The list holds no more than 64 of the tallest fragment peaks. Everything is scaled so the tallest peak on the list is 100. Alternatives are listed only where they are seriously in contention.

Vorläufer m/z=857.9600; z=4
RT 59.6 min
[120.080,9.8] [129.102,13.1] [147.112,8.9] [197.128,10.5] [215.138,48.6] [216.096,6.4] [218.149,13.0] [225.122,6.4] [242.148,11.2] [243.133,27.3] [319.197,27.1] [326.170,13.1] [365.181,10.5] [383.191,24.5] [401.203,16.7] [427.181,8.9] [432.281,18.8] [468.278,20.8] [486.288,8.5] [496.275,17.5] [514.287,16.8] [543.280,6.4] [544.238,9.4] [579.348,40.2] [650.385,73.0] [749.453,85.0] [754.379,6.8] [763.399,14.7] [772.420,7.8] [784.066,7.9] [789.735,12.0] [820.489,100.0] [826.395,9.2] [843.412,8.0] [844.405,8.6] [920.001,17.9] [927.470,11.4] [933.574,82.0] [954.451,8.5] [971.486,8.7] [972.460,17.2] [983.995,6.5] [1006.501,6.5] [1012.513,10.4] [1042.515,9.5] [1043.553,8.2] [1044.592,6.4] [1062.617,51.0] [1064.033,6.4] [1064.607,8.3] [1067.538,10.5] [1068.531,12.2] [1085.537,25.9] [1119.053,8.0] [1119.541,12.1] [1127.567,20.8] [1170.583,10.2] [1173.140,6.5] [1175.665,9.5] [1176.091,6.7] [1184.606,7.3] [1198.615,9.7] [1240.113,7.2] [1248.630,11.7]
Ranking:
1) EITGINDTQILQQALKDSNGNLELAVAFLTAK, 99%
Theoretical neutral mass: 3427.8199 Da
Precursor mass error: -2.6 ppm
Taxon: Homo sapiens
Measured neutral mass: 3427.811 Da
Order not shown by the fragments: E1-I2, T3-G4, N6-T8, L11-N21
Annotation:
147.11,y1
218.15,y2
319.20,y3
432.28,y4
579.35,y5
650.39,y6
749.45,y7
820.49,y8
933.57,y9
1062.62,y10
243.13,b2
401.20,b4
514.29,b5
844.41,b8
972.46,b9
1085.54,b10
1127.57,b21^2
1248.63,b23^2
129.10,y1-H2O
1043.55,y20-NH3^2
225.12,b2-H2O
326.17,b3-H2O
383.19,b4-H2O
496.28,b5-H2O
826.40,b8-H2O
954.45,b9-H2O
1067.54,b10-H2O
1119.05,b21-NH3^2
1240.11,b23-NH3^2
215.14,a2
486.29,a5
242.15,int. QI
120.08,immonium F

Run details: Taxonomy: Homo sapiens. The proteins were cleaved with trypsin. Fragmentation type: HCD.